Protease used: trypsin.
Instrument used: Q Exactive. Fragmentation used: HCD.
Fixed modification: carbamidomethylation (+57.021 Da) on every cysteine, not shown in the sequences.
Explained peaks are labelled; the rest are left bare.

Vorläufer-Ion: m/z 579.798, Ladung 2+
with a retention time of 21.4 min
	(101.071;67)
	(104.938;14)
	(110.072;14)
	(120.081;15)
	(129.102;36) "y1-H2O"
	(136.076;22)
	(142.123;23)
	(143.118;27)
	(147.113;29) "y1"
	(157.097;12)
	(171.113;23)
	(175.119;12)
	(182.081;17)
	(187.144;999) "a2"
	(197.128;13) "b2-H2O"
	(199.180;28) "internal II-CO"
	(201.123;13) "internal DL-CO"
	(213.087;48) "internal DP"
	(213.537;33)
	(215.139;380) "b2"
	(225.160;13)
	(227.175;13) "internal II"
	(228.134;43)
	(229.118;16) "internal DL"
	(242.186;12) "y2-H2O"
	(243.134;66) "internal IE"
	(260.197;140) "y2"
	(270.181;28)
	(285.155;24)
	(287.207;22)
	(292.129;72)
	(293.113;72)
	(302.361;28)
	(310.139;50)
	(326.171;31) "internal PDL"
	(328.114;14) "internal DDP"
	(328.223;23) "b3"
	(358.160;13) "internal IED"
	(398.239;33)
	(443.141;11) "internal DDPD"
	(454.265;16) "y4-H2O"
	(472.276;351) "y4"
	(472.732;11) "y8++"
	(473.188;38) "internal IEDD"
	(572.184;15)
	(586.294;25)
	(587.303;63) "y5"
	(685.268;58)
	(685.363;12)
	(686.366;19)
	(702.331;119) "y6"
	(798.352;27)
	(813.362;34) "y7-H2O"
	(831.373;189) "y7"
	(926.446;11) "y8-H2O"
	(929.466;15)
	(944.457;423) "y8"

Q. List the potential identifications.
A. TIIEDDPDLK
Assignment confidence: 0.99

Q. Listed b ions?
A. b2 and b3.